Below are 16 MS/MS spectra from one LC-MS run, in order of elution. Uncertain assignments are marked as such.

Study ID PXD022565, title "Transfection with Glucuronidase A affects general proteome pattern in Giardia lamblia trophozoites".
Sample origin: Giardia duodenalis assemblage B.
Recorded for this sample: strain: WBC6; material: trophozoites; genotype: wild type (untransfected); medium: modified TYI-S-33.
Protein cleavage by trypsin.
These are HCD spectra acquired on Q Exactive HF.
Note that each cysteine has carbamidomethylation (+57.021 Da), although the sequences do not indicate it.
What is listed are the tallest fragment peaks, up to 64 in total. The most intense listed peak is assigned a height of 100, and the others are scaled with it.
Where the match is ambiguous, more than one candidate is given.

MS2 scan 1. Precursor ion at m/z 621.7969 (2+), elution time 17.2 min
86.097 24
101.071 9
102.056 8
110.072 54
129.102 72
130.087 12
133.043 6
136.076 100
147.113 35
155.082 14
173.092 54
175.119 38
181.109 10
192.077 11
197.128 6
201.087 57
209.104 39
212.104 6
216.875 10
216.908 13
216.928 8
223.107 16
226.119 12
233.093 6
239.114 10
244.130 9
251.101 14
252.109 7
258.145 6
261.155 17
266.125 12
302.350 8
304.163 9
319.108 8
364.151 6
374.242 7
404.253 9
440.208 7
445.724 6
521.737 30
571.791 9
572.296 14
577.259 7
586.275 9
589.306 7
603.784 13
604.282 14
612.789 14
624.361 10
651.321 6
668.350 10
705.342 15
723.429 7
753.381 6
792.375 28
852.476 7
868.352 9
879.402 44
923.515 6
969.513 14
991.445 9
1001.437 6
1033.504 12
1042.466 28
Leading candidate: YSTHTYDINK via the M+1 peak, fairly confident, 85%
PTMs: none
Formula: C55H80N14O19
Calculated mass: 1240.5724 Da
Bond coverage: 6 of 9
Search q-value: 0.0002
Identified fragments: {"immonium L/I": 86.097, "immonium H": 110.072, "y1-H2O": 129.102, "y1-NH3": 130.087, "immonium Y": 136.076, "y1": 147.113, "a2": 223.107, "b2-H2O": 233.093, "y2-NH3": 244.130, "b2": 251.101, "y2": 261.155, "y3": 374.242, "y7 2+": 445.724, "parent-NH3 2+": 612.789, "y6": 753.381, "b7": 868.352}

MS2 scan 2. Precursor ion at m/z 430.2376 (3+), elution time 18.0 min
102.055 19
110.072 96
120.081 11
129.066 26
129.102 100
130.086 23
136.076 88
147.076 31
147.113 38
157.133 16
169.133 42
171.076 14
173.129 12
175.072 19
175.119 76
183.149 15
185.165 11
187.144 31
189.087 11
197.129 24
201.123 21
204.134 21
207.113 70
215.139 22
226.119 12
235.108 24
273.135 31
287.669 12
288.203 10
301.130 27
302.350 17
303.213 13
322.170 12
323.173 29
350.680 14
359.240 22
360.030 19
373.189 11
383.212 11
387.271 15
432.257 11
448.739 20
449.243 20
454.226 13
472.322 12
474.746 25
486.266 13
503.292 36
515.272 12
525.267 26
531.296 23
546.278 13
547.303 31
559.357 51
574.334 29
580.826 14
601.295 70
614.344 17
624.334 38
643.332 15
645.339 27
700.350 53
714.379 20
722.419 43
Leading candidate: RLTDDLAAEKR via the M+1 peak, confident, 99%
PTMs: none
Formula: C53H94N18O19
Calculated mass: 1286.6943 Da
Bond coverage: 7 of 10
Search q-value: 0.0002
Identified fragments: {"immonium E": 102.055, "y1": 175.119, "y5 2+": 287.669, "y2": 303.213, "y3": 432.257, "b4": 486.266, "y4": 503.292, "y5": 574.334, "b5": 601.295, "b6": 714.379}

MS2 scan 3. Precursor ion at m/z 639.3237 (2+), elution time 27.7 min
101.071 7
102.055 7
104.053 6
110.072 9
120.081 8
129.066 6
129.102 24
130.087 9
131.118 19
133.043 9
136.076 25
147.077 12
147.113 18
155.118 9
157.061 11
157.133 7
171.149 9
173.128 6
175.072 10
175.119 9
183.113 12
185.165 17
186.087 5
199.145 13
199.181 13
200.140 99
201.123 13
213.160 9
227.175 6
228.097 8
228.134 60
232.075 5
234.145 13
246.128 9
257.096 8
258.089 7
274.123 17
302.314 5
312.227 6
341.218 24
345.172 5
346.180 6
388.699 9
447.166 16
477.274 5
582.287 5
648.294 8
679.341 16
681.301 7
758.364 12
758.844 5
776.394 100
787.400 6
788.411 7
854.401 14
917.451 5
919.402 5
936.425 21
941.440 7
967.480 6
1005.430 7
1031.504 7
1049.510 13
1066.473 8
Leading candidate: NILCPPGQSYK via the M+1 peak, confident, 99%
PTMs: only the fixed ones
Formula: C56H89N15O17S
Calculated mass: 1275.6282 Da
Bond coverage: 6 of 10
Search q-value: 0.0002
Identified fragments: {"immonium Q": 101.071, "y1-H2O": 129.102, "y1-NH3": 130.087, "immonium C(cam)": 133.043, "immonium Y": 136.076, "y1": 147.113, "int. GQ": 186.087, "int. IL-CO": 199.181, "a2": 200.140, "int. IL": 227.175, "b2": 228.134, "int. LC-CO": 246.128, "int. CP": 258.089, "int. LC": 274.123, "b3": 341.218, "y7 2+": 388.699, "y5": 582.287, "y6": 679.341, "y7": 776.394, "y8-NH3": 919.402, "y8": 936.425, "y9-H2O": 1031.504, "y9": 1049.510}

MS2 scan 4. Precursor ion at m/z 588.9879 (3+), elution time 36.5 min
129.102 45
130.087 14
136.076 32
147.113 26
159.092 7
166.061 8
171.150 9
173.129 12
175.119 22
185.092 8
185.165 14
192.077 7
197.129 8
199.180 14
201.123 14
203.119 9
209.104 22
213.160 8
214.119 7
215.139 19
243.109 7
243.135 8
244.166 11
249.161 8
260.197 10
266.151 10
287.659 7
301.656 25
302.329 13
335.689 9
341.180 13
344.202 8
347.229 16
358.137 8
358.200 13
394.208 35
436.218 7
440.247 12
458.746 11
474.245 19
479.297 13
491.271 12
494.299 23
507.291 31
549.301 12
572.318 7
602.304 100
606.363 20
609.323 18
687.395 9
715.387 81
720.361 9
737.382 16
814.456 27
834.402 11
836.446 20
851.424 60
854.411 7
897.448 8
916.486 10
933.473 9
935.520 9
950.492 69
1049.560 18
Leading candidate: AHPPAQIVVNQDFSLK via the M+1 peak, confident, 99%
PTMs: none
Formula: C80H126N22O23
Calculated mass: 1762.9366 Da
Bond coverage: 12 of 15
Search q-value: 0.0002
Identified fragments: {"y1-H2O": 129.102, "y1-NH3": 130.087, "y1": 147.113, "int. SL-CO": 173.129, "int. IV-CO": 185.165, "int. SL": 201.123, "b2": 209.104, "int. IV": 213.160, "int. VN": 214.119, "int. NQ": 243.109, "y2": 260.197, "int. PPA": 266.151, "b6 2+": 301.656, "y3": 347.229, "int. NQD": 358.137, "b7 2+": 358.200, "int. PPAQ": 394.208, "b5": 474.245, "y4": 494.299, "int. PPAQI": 507.291, "b6": 602.304, "int. PPAQIV": 606.363, "y5": 609.323, "a7": 687.395, "b7": 715.387, "y6-NH3": 720.361, "y6": 737.382, "b8": 814.456, "y7-NH3": 834.402, "y7": 851.424, "y8-NH3": 933.473, "y8": 950.492, "y9": 1049.560}

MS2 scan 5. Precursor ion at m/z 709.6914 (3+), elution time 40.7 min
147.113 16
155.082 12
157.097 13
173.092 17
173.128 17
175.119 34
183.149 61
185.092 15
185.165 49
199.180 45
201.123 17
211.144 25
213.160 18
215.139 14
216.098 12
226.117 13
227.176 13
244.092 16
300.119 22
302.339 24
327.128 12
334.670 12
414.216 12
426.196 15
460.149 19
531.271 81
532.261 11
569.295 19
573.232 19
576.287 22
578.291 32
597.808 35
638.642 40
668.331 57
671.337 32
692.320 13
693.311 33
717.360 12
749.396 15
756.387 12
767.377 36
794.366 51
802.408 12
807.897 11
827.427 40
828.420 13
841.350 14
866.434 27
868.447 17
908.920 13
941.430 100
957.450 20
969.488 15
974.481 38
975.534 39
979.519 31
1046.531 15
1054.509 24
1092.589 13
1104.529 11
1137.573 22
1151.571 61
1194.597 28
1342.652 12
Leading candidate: TADKPGSVAFPIFTDTNSTR via the M+2 peak, confident, 99%
PTMs: none
Formula: C93H145N25O32
Calculated mass: 2124.0487 Da
Bond coverage: 10 of 19
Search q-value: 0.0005
Identified fragments: {"b2-H2O": 155.082, "b2": 173.092, "y1": 175.119, "b9 2+": 414.216, "y10 2+": 576.287, "y5": 578.291, "y6": 693.311, "b8": 756.387, "y7": 794.366, "b9": 827.427, "y8": 941.430, "b10-NH3": 957.450, "b10": 974.481, "y9": 1054.509, "y10": 1151.571}

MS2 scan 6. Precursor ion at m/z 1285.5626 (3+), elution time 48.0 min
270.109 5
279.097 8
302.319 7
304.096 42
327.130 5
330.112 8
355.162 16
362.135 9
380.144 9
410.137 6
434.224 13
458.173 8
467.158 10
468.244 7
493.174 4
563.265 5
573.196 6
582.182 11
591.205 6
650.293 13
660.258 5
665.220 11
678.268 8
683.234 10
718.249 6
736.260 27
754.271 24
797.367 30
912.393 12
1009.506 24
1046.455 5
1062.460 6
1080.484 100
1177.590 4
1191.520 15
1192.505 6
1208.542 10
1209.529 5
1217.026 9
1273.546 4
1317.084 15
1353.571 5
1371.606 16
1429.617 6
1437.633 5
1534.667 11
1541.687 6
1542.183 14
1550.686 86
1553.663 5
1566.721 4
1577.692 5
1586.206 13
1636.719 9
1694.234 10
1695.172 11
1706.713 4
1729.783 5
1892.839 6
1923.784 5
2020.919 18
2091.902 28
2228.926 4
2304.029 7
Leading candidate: DGMYDTAPEQLSLGFHPAGCTAYYQPADFSESEAK via the M+1 peak, confident, 99%
PTMs: only the fixed ones
Formula: C169H241N41O59S2
Calculated mass: 3852.6560 Da
Bond coverage: 19 of 34
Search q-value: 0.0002
Identified fragments: {"int. YD": 279.097, "b3": 304.096, "int. PEQ": 355.162, "int. YDT-H2O": 362.135, "int. YDT": 380.144, "int. MYD": 410.137, "y4": 434.224, "b4": 467.158, "int. PEQL": 468.244, "y5": 563.265, "b5": 582.182, "y6": 650.293, "b6-H2O": 665.220, "b6": 683.234, "b7-H2O": 736.260, "b7": 754.271, "y7": 797.367, "y8": 912.393, "y19 2+": 1046.455, "y10-H2O": 1062.460, "y10": 1080.484, "y11-NH3": 1191.520, "y11": 1208.542, "y22 2+": 1217.026, "y24 2+": 1317.084, "y12": 1371.606, "y13": 1534.667, "y28-H2O 2+": 1541.687, "y28-NH3 2+": 1542.183, "y28 2+": 1550.686, "y29-NH3 2+": 1577.692, "y29 2+": 1586.206, "y31 2+": 1694.234, "y17": 1923.784, "y19": 2091.902, "y20": 2228.926}

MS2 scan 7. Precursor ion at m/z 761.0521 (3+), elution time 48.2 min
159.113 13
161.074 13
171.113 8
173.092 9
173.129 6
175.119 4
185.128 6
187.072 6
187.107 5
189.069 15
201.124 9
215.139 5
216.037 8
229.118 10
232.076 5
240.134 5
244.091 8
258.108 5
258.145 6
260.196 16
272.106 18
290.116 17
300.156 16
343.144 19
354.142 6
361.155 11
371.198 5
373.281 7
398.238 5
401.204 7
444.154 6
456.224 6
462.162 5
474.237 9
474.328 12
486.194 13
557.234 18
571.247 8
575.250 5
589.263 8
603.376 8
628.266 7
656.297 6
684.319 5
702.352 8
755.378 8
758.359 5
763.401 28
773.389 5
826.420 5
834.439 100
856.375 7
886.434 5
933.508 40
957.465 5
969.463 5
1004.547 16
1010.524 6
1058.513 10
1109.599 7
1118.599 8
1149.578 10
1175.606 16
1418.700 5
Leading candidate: GM(+15.99)TALDLAADQGNAVACETILK via the M+3 peak, fairly confident, 90%
PTMs: oxidation on M2
Formula: C94H160N26O35S2
Calculated mass: 2277.0981 Da
Bond coverage: 10 of 21
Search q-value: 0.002
Identified fragments: {"int. AAD": 258.108, "y2": 260.196, "int. ALD": 300.156, "y3": 373.281, "int. TALD": 401.204, "int. ACET": 462.162, "y4": 474.328, "y5": 603.376, "y6": 763.401, "y7": 834.439, "y17-NH3 2+": 886.434, "y8": 933.508, "y9": 1004.547, "y11": 1175.606, "y13": 1418.700}

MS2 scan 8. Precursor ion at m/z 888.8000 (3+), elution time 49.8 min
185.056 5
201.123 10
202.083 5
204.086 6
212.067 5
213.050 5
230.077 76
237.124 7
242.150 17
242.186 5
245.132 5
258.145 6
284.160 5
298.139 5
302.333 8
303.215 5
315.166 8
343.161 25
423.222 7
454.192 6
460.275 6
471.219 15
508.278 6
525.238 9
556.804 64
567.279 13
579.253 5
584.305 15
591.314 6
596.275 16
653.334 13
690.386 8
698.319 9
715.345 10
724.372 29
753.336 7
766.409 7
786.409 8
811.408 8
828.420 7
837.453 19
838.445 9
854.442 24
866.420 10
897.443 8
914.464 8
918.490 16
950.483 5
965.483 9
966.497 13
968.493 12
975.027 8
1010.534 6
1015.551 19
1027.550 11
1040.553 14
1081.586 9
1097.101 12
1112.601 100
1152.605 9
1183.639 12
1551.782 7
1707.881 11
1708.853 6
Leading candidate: DNIQLMLKPGGGQQAPPIDVMALEK via the M+1 peak, confident, 99%
PTMs: none
Formula: C116H195N31O36S2
Calculated mass: 2662.3822 Da
Bond coverage: 14 of 24
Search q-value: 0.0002
Identified fragments: {"a2": 202.083, "b2-H2O": 212.067, "b2-NH3": 213.050, "b2": 230.077, "int. IQ": 242.150, "int. LK": 242.186, "int. LM": 245.132, "y2-H2O": 258.145, "a3": 315.166, "b3": 343.161, "int. PPID": 423.222, "b4-NH3": 454.192, "y4": 460.275, "b4": 471.219, "y9 2+": 508.278, "int. PGGGQQ": 525.238, "y10 2+": 556.804, "b5-NH3": 567.279, "b5": 584.305, "y5": 591.314, "int. PPIDVM": 653.334, "y6": 690.386, "b6-NH3": 698.319, "b6": 715.345, "b7-NH3": 811.408, "b7": 828.420, "y17 2+": 854.442, "y8": 918.490, "y19 2+": 975.027, "y9": 1015.551, "y20 2+": 1040.553, "y21 2+": 1097.101, "y10": 1112.601, "y22-NH3 2+": 1152.605, "y11": 1183.639, "b15": 1551.782, "y17": 1707.881}

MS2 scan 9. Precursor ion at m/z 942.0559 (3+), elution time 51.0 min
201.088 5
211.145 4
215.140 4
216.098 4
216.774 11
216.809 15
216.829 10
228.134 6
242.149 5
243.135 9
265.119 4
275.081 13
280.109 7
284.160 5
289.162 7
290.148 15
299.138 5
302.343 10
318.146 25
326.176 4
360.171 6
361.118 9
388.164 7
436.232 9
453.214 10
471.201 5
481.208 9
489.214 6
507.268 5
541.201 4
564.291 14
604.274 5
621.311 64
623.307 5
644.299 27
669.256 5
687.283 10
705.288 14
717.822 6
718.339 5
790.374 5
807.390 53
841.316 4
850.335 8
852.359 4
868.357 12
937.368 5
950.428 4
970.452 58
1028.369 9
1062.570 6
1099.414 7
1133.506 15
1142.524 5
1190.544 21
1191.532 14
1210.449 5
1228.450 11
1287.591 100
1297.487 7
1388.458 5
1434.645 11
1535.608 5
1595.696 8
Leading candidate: CGGLTSEYCAECFPGYYWGGAFNR via the M+2 peak, confident, 99%
PTMs: only the fixed ones
Formula: C125H168N32O38S3
Calculated mass: 2821.1359 Da
Bond coverage: 19 of 23
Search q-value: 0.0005
Identified fragments: {"int. AE": 201.088, "int. LT": 215.140, "int. GGL": 228.134, "b3": 275.081, "y2": 289.162, "int. PGY": 318.146, "a4": 360.171, "int. CAE": 361.118, "b4": 388.164, "y3": 436.232, "b5-H2O": 471.201, "int. PGYY": 481.208, "b5": 489.214, "y4": 507.268, "y5": 564.291, "y6-NH3": 604.274, "y6": 621.311, "y11 2+": 644.299, "b7-H2O": 687.283, "b7": 705.288, "y12 2+": 717.822, "y7-NH3": 790.374, "y7": 807.390, "b8-H2O": 850.335, "b8": 868.357, "y8": 970.452, "b9": 1028.369, "b10": 1099.414, "y9": 1133.506, "y10": 1190.544, "b11-H2O": 1210.449, "b11": 1228.450, "y11": 1287.591, "y12": 1434.645}

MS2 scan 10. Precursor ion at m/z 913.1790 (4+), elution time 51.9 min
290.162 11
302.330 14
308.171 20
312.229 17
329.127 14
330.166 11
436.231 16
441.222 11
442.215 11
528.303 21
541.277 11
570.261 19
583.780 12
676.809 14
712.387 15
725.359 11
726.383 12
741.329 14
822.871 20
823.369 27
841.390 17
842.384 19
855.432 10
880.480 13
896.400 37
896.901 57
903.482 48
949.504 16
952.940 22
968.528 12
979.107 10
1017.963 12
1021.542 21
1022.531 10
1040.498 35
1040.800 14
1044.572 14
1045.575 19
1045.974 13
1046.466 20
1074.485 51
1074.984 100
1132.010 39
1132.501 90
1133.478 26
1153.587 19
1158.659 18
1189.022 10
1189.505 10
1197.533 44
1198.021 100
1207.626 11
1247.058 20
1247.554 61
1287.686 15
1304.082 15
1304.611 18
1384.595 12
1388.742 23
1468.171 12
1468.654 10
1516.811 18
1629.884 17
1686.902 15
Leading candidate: VVLTDPSPACIVM(+15.99)DGGEIFYEGDPIDRDEHER via the M+2 peak, fairly confident, 90%
PTMs: oxidation on M13
Formula: C156H239N41O56S2
Calculated mass: 3646.6556 Da
Bond coverage: 10 of 31
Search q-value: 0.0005
Identified fragments: {"b3": 312.229, "y3": 441.222, "b5": 528.303, "y4": 570.261, "y9 2+": 583.780, "b7": 712.387, "y6-H2O": 823.369, "y6": 841.390, "b9": 880.480, "b10": 1040.498, "y27 3+": 1040.800, "b11": 1153.587, "y20-H2O 2+": 1189.505, "y23 2+": 1384.595, "y25 2+": 1468.654}

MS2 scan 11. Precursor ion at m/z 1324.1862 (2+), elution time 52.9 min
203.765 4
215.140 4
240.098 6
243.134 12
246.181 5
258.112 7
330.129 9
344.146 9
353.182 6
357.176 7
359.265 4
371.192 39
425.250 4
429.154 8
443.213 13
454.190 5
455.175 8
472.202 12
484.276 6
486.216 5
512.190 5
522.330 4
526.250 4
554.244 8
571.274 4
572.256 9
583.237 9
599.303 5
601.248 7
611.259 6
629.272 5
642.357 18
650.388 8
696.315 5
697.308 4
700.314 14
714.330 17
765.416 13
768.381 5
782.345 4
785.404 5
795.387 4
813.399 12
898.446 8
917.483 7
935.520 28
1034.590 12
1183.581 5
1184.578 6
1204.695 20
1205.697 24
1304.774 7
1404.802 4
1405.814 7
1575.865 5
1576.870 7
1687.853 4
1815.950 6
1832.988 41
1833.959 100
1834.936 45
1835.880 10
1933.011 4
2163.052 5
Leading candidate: IEQIDDVPCGN(+0.98)TVGLVGIDQYLVK via the M+1 peak, fairly confident, 90%
PTMs: deamidation on N11
Formula: C116H188N28O40S
Calculated mass: 2645.3258 Da
Bond coverage: 16 of 23
Identified fragments: {"a2": 215.140, "b2": 243.134, "y2": 246.181, "int. DDV": 330.129, "int. IDD": 344.146, "b3-H2O": 353.182, "int. QID": 357.176, "y3": 359.265, "b3": 371.192, "int. IDDV": 443.213, "int. QIDD": 472.202, "b4": 484.276, "int. EQID": 486.216, "y4": 522.330, "b5": 599.303, "y5": 650.388, "b6-H2O": 696.315, "b6-NH3": 697.308, "b6": 714.330, "y6": 765.416, "a7": 785.404, "b7-H2O": 795.387, "b7": 813.399, "y17 2+": 917.483, "y8": 935.520, "y9": 1034.590, "y11": 1204.695, "y11 isotope": 1205.697, "y13": 1404.802, "y13 isotope": 1405.814, "y15": 1576.870, "y18": 1933.011, "y20": 2163.052}

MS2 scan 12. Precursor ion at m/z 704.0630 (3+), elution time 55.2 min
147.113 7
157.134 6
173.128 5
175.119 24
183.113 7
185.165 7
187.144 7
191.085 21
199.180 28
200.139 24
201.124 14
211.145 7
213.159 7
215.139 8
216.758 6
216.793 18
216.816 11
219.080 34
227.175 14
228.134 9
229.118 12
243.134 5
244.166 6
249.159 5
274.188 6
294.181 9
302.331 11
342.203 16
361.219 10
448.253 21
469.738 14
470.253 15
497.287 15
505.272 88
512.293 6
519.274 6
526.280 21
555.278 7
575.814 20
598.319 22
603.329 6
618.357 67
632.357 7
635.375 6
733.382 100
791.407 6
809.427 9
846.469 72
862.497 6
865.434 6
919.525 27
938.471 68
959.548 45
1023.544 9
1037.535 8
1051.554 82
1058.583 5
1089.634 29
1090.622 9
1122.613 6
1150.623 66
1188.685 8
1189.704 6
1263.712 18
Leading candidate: IFVHPSGAELVLIDLGSSVR via the M+1 peak, confident, 99%
PTMs: none
Formula: C96H157N25O28
Calculated mass: 2108.1630 Da
Bond coverage: 13 of 19
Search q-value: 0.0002
Identified fragments: {"y1": 175.119, "int. LV-CO": 185.165, "int. LI-CO": 199.180, "int. ID-CO": 201.124, "int. LV": 213.159, "int. EL-CO": 215.139, "int. LI": 227.175, "int. ID": 229.118, "int. EL": 243.134, "y2": 274.188, "int. ELV": 342.203, "y3": 361.219, "y4": 448.253, "b9 2+": 469.738, "b4": 497.287, "y5": 505.272, "b10 2+": 526.280, "int. PSGAEL": 555.278, "b11 2+": 575.814, "y6": 618.357, "b12 2+": 632.357, "y7": 733.382, "b8": 809.427, "y8": 846.469, "b9": 938.471, "y9": 959.548, "b10": 1051.554, "b11": 1150.623, "b12": 1263.712}

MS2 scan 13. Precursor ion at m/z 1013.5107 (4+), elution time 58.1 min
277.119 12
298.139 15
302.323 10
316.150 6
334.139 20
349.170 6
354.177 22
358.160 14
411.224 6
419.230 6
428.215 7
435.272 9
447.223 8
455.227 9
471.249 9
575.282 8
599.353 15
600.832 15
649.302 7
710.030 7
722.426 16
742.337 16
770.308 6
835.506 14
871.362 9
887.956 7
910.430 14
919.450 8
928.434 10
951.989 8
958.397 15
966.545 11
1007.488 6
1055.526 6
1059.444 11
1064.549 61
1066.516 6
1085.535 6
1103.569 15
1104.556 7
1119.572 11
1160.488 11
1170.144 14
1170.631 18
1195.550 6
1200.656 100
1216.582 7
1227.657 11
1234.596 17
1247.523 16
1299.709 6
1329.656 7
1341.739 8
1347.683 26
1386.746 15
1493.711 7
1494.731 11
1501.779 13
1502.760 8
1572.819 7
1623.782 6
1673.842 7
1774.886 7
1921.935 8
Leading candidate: EVSLGTSSDKVMIFEGLQPQQTTADSVPHMISTVFIR via the M+2 peak, leaning, 65%; EVSLGTSSDKVMIFEGLQ(+0.98)PQQTTADSVPHMISTVFIR via the M+1 peak, doubtful, 35%
Deamidation and a 13C precursor both add about 1 Da.
Identified fragments under the best match: {"int. FE": 277.119, "b3-H2O": 298.139, "b3": 316.150, "int. FEG": 334.139, "int. QPQ": 354.177, "b4-H2O": 411.224, "int. EGLQ": 428.215, "y3": 435.272, "int. IFEG": 447.223, "int. PQQT": 455.227, "y10 2+": 600.832, "y19 3+": 710.030, "y6": 722.426, "y7": 835.506, "y16 2+": 887.956, "y17 2+": 951.989, "y8": 966.545, "y18-NH3 2+": 1007.488, "y19-H2O 2+": 1055.526, "y19 2+": 1064.549, "b11-H2O": 1085.535, "b11": 1103.569, "y20-H2O 2+": 1119.572, "y10": 1200.656, "b12-H2O": 1216.582, "b12": 1234.596, "y11": 1299.709, "b13-H2O": 1329.656, "b13": 1347.683, "y12": 1386.746, "b14": 1494.731, "y13": 1501.779, "y14": 1572.819, "b15": 1623.782, "y15": 1673.842, "y16": 1774.886, "b18": 1921.935}

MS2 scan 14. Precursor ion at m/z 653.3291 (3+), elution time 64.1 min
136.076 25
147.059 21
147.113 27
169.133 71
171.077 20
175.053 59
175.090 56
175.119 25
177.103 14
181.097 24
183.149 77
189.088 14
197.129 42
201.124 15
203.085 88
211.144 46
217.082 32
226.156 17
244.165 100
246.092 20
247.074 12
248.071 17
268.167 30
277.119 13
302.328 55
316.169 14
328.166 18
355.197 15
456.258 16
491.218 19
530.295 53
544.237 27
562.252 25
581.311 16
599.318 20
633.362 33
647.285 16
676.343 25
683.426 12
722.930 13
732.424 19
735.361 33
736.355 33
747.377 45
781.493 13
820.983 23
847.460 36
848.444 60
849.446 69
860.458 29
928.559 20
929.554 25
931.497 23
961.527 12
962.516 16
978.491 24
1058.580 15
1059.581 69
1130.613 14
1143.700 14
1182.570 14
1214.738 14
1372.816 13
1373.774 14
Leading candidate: TDPTFPVGFM(+15.99)DVFEIPK via the M+2 peak, leaning, 80%
Identified fragments: {"y1": 147.113, "a2": 189.088, "b2": 217.082, "y2-H2O": 226.156, "y2": 244.165, "b5-H2O": 544.237, "b5": 562.252, "y5": 633.362, "y6": 732.424, "y7": 847.460}

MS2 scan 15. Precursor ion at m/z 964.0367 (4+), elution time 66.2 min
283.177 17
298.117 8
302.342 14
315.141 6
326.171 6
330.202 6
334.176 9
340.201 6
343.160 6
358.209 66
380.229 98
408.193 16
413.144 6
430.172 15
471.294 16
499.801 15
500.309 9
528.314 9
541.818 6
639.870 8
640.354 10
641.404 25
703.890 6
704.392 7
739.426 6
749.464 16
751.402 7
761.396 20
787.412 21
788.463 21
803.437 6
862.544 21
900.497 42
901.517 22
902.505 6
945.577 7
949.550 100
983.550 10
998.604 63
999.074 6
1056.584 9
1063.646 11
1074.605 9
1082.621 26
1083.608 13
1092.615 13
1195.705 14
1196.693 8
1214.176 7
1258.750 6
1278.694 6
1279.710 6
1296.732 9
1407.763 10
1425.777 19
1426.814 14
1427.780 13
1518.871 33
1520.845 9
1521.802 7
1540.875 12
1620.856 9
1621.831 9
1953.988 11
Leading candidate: GYIPPVKDLVLTEWQDVPPGKPYFIPLFGILPNK via the M+2 peak, fairly confident, 85%
PTMs: none
Formula: C189H284N40O46
Calculated mass: 3850.1113 Da
Bond coverage: 16 of 33
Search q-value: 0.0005
Identified fragments: {"int. PGK": 283.177, "b3": 334.176, "int. QDV": 343.160, "y3": 358.209, "int. PPGK": 380.229, "int. PYF": 408.193, "int. WQD": 430.172, "y4": 471.294, "y9 2+": 499.801, "int. PLFGI": 528.314, "b10 2+": 541.818, "b12-H2O 2+": 639.870, "y6": 641.404, "b13-H2O 2+": 704.392, "y7": 788.463, "y17 2+": 949.550, "b9": 983.550, "y9": 998.604, "y18 2+": 999.074, "y19 2+": 1056.584, "b10": 1082.621, "b11": 1195.705, "y11": 1258.750, "b12-NH3": 1279.710, "b12": 1296.732, "b13-H2O": 1407.763, "b13": 1425.777, "y13": 1518.871}

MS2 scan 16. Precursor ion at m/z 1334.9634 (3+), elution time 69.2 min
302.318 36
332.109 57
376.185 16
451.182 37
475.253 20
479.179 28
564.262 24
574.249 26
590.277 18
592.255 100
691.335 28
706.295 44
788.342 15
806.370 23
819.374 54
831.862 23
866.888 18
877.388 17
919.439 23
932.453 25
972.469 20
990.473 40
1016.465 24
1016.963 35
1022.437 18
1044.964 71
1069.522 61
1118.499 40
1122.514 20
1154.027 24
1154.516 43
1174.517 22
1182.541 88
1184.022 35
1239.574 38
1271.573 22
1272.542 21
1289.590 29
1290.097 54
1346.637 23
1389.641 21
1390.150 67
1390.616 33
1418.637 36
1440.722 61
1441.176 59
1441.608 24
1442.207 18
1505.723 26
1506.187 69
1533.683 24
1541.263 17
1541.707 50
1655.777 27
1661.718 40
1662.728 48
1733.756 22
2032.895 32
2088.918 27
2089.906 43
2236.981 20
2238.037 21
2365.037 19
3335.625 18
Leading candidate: TDDFLVDLAMTSLTIGAFGPTTAGADFSDHIINGECAR via the M+3 peak, confident, 98%
PTMs: only the fixed ones
Formula: C173H267N45O60S2
Calculated mass: 3998.8666 Da
Bond coverage: 23 of 37
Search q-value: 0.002
Identified fragments: {"b3": 332.109, "int. DFL": 376.185, "a4": 451.182, "int. DFLV": 475.253, "b4": 479.179, "a5": 564.262, "b5-H2O": 574.249, "b5": 592.255, "b6": 691.335, "y6": 706.295, "b7-H2O": 788.342, "b7": 806.370, "y7": 819.374, "y16 2+": 866.888, "b8": 919.439, "y8": 932.453, "b9-H2O": 972.469, "b9": 990.473, "y19 2+": 1016.465, "y19 2+ isotope": 1016.963, "y20 2+": 1044.964, "y9": 1069.522, "y21 2+": 1118.499, "y22 2+": 1154.027, "y23 2+": 1182.541, "y11": 1271.573, "y25 2+": 1289.590, "y25 2+ isotope": 1290.097, "y27 2+": 1389.641, "y27 2+ isotope": 1390.150, "y12": 1418.637, "y29 2+": 1505.723, "y13": 1533.683, "y15": 1661.718, "y15 isotope": 1662.728, "y20": 2088.918, "y20 isotope": 2089.906}